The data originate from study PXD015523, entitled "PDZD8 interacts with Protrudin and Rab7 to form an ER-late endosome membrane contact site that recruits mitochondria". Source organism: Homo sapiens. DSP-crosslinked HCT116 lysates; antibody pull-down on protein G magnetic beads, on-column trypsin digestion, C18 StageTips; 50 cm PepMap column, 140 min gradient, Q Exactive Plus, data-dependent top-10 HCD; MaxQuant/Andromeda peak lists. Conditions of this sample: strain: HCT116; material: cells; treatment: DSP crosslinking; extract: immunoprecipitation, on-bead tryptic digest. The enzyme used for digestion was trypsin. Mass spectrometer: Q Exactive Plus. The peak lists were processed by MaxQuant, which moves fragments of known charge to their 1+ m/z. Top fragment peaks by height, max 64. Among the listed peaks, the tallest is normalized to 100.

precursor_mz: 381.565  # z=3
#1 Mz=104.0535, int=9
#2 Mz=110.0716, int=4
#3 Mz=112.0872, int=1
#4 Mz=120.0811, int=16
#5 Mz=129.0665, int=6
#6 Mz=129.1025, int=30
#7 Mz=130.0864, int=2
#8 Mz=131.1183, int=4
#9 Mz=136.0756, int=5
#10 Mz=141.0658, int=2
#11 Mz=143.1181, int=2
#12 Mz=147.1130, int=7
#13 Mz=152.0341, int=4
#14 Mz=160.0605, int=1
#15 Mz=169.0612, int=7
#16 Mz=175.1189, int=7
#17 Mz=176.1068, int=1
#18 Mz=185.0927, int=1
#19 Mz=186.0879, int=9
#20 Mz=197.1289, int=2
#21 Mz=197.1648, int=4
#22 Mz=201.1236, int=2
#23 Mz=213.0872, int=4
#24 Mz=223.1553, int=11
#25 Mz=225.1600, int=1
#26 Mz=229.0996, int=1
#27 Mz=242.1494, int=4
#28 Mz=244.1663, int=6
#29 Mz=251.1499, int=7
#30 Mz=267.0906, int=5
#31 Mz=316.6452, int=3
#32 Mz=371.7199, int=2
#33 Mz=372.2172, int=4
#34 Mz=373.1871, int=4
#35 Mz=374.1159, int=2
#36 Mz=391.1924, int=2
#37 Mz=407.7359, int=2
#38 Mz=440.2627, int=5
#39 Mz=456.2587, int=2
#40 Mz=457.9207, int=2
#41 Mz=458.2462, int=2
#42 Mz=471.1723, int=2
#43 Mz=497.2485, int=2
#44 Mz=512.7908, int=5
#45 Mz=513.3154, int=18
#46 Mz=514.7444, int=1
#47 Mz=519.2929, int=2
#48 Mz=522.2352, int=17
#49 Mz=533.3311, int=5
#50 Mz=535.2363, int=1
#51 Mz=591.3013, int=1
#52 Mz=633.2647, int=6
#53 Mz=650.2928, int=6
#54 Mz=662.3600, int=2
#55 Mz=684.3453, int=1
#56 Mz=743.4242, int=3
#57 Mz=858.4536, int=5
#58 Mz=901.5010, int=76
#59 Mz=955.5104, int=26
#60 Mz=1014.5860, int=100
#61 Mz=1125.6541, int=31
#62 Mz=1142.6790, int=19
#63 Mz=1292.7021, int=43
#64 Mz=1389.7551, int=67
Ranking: {"KLSAFRPAPR": 0.99}
Mods: none; Formula: C52H87N17O12; Cleavages seen: 6 of 9; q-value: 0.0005; Source protein: Pyrroline-5-carboxylate reductase 1, mitochondrial (PYCR1, P32322); Residues: 107-116; Taxon: Homo sapiens; Residues whose order the peaks leave open: F5-R6, P7-P9
Peak identities:
m/z 1014.59: y9
m/z 901.50: y8
m/z 1142.68: precursor
m/z 120.08: Imm-F
m/z 175.12: y1
m/z 440.26: y4
m/z 372.22: y6++
m/z 743.42: y6
m/z 407.74: y7++
m/z 225.16: b2-NH3
m/z 112.09: Imm-R-NH3